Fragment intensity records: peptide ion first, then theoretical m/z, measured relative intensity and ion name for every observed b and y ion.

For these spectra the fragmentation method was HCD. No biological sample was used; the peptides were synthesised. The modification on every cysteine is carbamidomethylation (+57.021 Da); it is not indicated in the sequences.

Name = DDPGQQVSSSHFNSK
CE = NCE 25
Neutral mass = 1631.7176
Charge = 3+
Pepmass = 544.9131
231.061:21 b2,447.209:3 y8^2,496.743:3 y9^2,560.773:5 y10^2,624.802:3 y11^2,
653.313:18 y12^2,701.839:100 y13^2,893.411:3 y8
END

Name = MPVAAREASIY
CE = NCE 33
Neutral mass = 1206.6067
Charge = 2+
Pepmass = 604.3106
182.081:58 y1,229.101:14 b2,295.165:13 y2,328.169:33 b3,382.197:2 y3,
399.206:4 b4,413.716:3 b8^2,457.232:18 b9^2,538.790:28 y10^2,626.344:3 b6,
738.378:7 y6,755.387:4 b7,809.415:30 y7,826.424:9 b8,880.452:100 y8,
913.456:58 b9,979.521:76 y9,1026.540:21 b10,1076.573:69 y10
END

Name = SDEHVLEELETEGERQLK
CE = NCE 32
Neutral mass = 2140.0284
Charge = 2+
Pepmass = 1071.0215
203.066:8 b2,469.168:94 b4,568.236:100 b5,681.320:36 b6,730.421:14 y6,
810.363:42 b7,836.941:11 y14^2,859.463:8 y7,905.471:42 y15^2,939.405:17 b8,
941.427:11 b16^2,960.511:31 y8,969.992:42 y16^2,997.969:39 b17^2,1089.553:28 y9,
1202.638:28 y10,1331.680:28 y11,1460.723:50 y12,1573.807:81 y13,1672.875:14 y14
END

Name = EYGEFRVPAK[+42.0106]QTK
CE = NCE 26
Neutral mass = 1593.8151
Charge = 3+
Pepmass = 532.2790
147.113:1 y1,248.160:2 y2,293.113:2 b2,357.711:19 y6^2,376.219:1 y3,
485.296:12 y8^2,546.325:4 y4,558.830:74 y9^2,617.362:6 y5,623.351:12 y10^2,
651.862:100 y11^2,714.414:31 y6,733.394:7 y12^2
END

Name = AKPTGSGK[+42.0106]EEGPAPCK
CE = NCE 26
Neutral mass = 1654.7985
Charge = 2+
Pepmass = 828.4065
200.139:4 b2,404.196:16 y3,629.308:5 y6,728.840:100 y14^2,758.350:2 y7,
792.888:3 y15^2,887.393:2 y8,1027.505:2 b10,1114.520:2 y10,1201.552:2 y11,
1252.617:8 b13,1258.573:4 y12,1359.621:3 y13,1456.674:12 y14
END

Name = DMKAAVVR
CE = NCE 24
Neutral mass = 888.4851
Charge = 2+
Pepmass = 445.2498
175.119:16 y1,247.075:4 b2,274.187:4 y2,322.216:62 y6^2,373.256:7 y3,
375.170:5 b3,387.736:77 y7^2,444.293:36 y4,446.207:13 b4,515.330:100 y5,
517.244:2 b5,616.312:3 b6,643.425:32 y6
END

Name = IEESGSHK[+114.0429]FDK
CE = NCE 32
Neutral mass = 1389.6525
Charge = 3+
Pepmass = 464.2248
147.113:46 y1,243.134:45 b2,262.140:37 y2,394.706:22 y5^2,409.208:37 y3,
438.222:20 y6^2,466.733:35 y7^2,510.249:100 y8^2,565.267:2 b9^2,574.770:56 y9^2,
639.291:76 y10^2,651.346:51 y4,740.321:6 b7,788.405:30 y5,875.437:15 y6,
932.458:25 y7,1019.490:38 y8,1148.533:2 y9
END

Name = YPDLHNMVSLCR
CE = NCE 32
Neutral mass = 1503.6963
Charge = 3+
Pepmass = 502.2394
175.119:13 y1,261.123:3 b2,335.150:13 y2,370.672:25 b6^2,376.150:3 b3,
436.192:3 b7^2,448.234:17 y3,508.742:45 y8^2,535.266:100 y4,565.284:23 y9^2,
622.797:20 y10^2,626.293:5 b5,634.334:53 y5,671.324:78 y11^2,740.336:7 b6,
765.375:32 y6,871.377:5 b7,879.418:55 y7,1016.476:17 y8,1244.587:3 y10
END